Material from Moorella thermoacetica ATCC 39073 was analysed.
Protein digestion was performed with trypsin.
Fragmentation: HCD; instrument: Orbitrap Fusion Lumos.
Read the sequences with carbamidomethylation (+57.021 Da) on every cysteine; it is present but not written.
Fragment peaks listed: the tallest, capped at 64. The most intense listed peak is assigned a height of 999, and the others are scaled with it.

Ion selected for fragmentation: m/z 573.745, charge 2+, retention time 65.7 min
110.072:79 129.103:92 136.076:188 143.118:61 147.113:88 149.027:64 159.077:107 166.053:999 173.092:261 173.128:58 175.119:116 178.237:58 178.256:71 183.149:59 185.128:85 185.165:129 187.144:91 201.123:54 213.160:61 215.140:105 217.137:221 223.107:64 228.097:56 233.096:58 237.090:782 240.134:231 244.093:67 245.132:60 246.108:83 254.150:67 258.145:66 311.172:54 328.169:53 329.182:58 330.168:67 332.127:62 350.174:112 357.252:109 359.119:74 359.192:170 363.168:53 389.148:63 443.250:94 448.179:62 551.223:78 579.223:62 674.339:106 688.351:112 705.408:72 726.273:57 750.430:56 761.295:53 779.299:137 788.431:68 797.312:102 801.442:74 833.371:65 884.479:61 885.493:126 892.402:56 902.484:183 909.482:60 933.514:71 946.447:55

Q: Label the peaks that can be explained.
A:
| m/z | ion |
|---|---|
| 166.053 | y1 +M(ox) |
| 237.090 | y2 +A |
| 350.174 | y3 +L |
| 159.077 | b2 +TG |
| 246.108 | b3 +S |
| 726.273 | b7 |
| 797.312 | b8 +A |
| 173.092 | y2-CH4SO |
| 228.097 | b3-H2O |
| 448.179 | b5-H2O |
| 579.223 | b6-H2O |
| 779.299 | b8-H2O |
| 332.127 | int MEA |
| 389.148 | int GMEA |
| 136.076 | immonium Y |

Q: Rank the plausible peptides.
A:
1) TGSYGMEALAM(ox) (prob. 0.99)

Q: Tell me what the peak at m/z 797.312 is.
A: m/z 797.312, ion b8, the first 8 residues (TGSYGMEA), charge 1+.